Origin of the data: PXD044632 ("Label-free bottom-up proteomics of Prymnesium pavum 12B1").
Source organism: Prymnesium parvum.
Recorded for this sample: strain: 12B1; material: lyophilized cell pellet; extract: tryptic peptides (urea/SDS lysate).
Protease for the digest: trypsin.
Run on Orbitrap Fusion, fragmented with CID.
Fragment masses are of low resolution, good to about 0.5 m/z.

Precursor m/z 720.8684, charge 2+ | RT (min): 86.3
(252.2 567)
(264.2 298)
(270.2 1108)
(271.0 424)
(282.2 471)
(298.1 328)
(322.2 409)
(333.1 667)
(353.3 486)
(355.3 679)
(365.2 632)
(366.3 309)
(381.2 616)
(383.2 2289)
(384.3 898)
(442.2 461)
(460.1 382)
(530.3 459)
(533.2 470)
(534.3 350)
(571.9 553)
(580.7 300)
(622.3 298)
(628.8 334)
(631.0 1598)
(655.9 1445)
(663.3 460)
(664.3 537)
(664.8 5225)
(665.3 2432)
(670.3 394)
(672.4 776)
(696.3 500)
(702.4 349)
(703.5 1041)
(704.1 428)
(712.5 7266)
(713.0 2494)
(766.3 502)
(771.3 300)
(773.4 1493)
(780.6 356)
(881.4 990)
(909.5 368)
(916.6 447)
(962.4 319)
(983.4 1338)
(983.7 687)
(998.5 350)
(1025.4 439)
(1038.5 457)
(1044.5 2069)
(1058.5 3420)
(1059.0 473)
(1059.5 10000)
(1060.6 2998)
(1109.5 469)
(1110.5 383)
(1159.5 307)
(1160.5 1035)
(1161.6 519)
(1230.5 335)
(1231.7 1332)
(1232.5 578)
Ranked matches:
- IPATPEAVEEAWK, 0.99
PTMs: none
Monoisotopic mass: 1439.7296 Da
Cleavages seen: 6 of 12
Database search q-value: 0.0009
From protein: Enoyl reductase (ER) domain-containing protein (AB1Y20_020016, A0AB34JWU6)
Protein's organism: Prymnesium parvum
Measured neutral mass: 1439.722 Da
Identified fragments: 664.8 [y12++]; 1058.5 [y9]; 383.2 [b4]; 355.3 [a4]; 333.1 [y2]; 365.2 [b4-H2O]; 282.2 [b3]; 533.2 [y4]; 1230.5 [y11]; 1159.5 [y10]; 264.2 [b3-H2O]